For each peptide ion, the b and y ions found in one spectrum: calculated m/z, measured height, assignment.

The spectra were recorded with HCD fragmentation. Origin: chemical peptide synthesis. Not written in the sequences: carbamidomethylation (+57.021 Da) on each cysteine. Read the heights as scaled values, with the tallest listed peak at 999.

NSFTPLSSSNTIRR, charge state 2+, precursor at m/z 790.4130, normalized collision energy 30
175.1190 [837] "y1"
202.0822 [349] "b2"
349.1506 [709] "b3"
450.1983 [651] "b4"
565.8174 [999] "y10²⁺"
616.3413 [314] "y11²⁺"
660.3351 [46] "b6"
689.8755 [302] "y12²⁺"
733.3915 [163] "y13²⁺"
833.4588 [174] "y7"
920.4908 [174] "y8"
1130.6277 [743] "y10"
1231.6753 [81] "y11"
1405.7070 [360] "b13"

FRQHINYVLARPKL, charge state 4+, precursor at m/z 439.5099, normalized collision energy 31
228.1310 [30] "b5³⁺"
257.1790 [529] "y4²⁺"
285.1508 [120] "b4²⁺"
292.6976 [70] "y5²⁺"
304.1768 [30] "b2"
341.6928 [60] "b5²⁺"
349.2396 [40] "y6²⁺"
398.7143 [440] "b6²⁺"
398.7738 [50] "y7²⁺"
432.2354 [30] "b3"
480.2459 [999] "b7²⁺"
513.3508 [779] "y4"
529.7802 [529] "b8²⁺"
537.3269 [80] "y9²⁺"
569.2943 [350] "b4"
584.3879 [210] "y5"
586.3222 [110] "b9²⁺"
593.8690 [20] "y10²⁺"
621.8408 [20] "b10²⁺"
682.3784 [30] "b5"
697.4719 [170] "y6"
796.4213 [10] "b6"
796.5403 [60] "y7"
959.4846 [20] "b7"
1058.5530 [20] "b8"

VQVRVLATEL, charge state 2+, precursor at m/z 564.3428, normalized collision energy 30
132.1019 [515] "y1"
228.1343 [433] "b2"
261.1445 [206] "y2"
291.6897 [21] "b5²⁺"
327.2027 [51] "b3"
348.2318 [103] "b6²⁺"
362.1922 [165] "y3"
383.7503 [144] "b7²⁺"
433.2293 [51] "y4"
434.2742 [103] "b8²⁺"
483.3038 [93] "b4"
498.7955 [51] "b9²⁺"
582.3722 [134] "b5"
695.4563 [515] "b6"
766.4934 [947] "b7"
801.4828 [103] "y7"
867.5411 [999] "b8"
900.5513 [391] "y8"
996.5837 [927] "b9"
1028.6099 [31] "y9"

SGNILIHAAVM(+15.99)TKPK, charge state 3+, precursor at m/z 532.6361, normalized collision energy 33
145.0608 [480] "b2"
147.1128 [100] "y1"
244.1656 [649] "y2"
259.1037 [599] "b3"
310.6754 [30] "y5²⁺"
360.2097 [40] "y6²⁺"
372.1878 [130] "b4"
372.2605 [60] "y3"
395.7282 [20] "y7²⁺"
431.2468 [40] "y8²⁺"
473.3082 [100] "y4"
485.2718 [50] "b5"
499.7762 [999] "y9²⁺"
556.3182 [519] "y10²⁺"
562.3000 [10] "b11²⁺"
612.8603 [779] "y11²⁺"
620.3436 [200] "y5"
669.4023 [400] "y12²⁺"
719.4120 [170] "y6"
725.3978 [10] "b14²⁺"
726.4238 [350] "y13²⁺"
735.4148 [10] "b7"
754.9345 [270] "y14²⁺"
790.4492 [260] "y7"
806.4519 [30] "b8"
861.4863 [420] "y8"
877.4890 [50] "b9"
976.5574 [20] "b10"
998.5452 [250] "y9"
1111.6293 [70] "y10"
1224.7133 [10] "y11"

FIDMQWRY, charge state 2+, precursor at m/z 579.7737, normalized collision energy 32
182.0812 [120] "y1"
261.1598 [90] "b2"
338.1823 [40] "y2"
376.1867 [100] "b3"
524.2616 [100] "y3"
635.2858 [30] "b5"
652.3202 [90] "y4"
783.3607 [260] "y5"
898.3876 [999] "y6"
1011.4717 [100] "y7"

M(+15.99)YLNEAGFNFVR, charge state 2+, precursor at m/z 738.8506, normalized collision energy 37
175.1190 [487] "y1"
274.1874 [87] "y2"
311.1060 [562] "b2"
421.2558 [100] "y3"
424.1901 [450] "b3"
535.2987 [137] "y4"
682.3671 [87] "y5"
739.3886 [599] "y6"
810.4257 [837] "y7"
939.4683 [412] "y8"
1053.5112 [999] "y9"
1166.5953 [587] "y10"
1329.6586 [100] "y11"

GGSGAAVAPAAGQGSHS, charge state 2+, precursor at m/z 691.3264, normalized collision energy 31
202.0822 [20] "b3"
243.1088 [40] "y2"
259.1037 [20] "b4"
330.1408 [150] "y3"
387.1623 [60] "y4"
401.1779 [250] "b6"
406.1883 [60] "y9²⁺"
441.7068 [30] "y10²⁺"
500.2463 [140] "b7"
515.2208 [20] "y5"
571.2834 [110] "b8"
572.2423 [120] "y6"
643.2794 [100] "y7"
714.3165 [60] "y8"
739.3734 [10] "b10"
811.3693 [999] "y9"
882.4064 [609] "y10"
981.4749 [210] "y11"
1052.5120 [140] "y12"
1123.5491 [20] "y13"

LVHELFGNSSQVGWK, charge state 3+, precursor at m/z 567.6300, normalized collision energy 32
147.1128 [350] "y1"
213.1598 [50] "b2"
309.1739 [20] "y5²⁺"
333.1921 [250] "y2"
350.2187 [300] "b3"
352.6899 [20] "y6²⁺"
390.2136 [999] "y3"
396.2060 [50] "y7²⁺"
479.2613 [749] "b4"
489.2820 [869] "y4"
499.2587 [90] "b9²⁺"
542.7747 [30] "b10²⁺"
592.3453 [719] "b5"
617.3406 [519] "y5"
704.3726 [919] "y6"
739.4138 [410] "b6"
791.4046 [679] "y7"
796.4352 [410] "b7"
905.4476 [180] "y8"
910.4781 [220] "b8"
962.4690 [210] "y9"
997.5101 [80] "b9"
1084.5422 [20] "b10"
1212.6007 [20] "b11"

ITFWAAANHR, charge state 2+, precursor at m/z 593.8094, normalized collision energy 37
175.1190 [240] "y1"
215.1390 [150] "b2"
284.6512 [20] "y5²⁺"
312.1779 [70] "y2"
320.1697 [20] "y6²⁺"
362.2074 [10] "b3"
413.2094 [70] "y7²⁺"
426.2208 [70] "y3"
486.7436 [30] "y8²⁺"
497.2579 [190] "y4"
548.2867 [20] "b4"
568.2950 [519] "y5"
619.3239 [10] "b5"
639.3322 [999] "y6"
825.4114 [549] "y7"
972.4799 [250] "y8"
1073.5276 [80] "y9"

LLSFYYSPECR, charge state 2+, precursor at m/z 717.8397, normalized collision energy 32
175.1190 [60] "y1"
227.1754 [400] "b2"
314.2074 [180] "b3"
335.1496 [180] "y2"
461.2758 [10] "b4"
464.1922 [10] "y3"
487.7055 [10] "y7²⁺"
561.2449 [400] "y4"
648.2770 [669] "y5"
811.3403 [999] "y6"
974.4036 [809] "y7"
1121.4720 [310] "y8"
1208.5040 [949] "y9"
1321.5881 [60] "y10"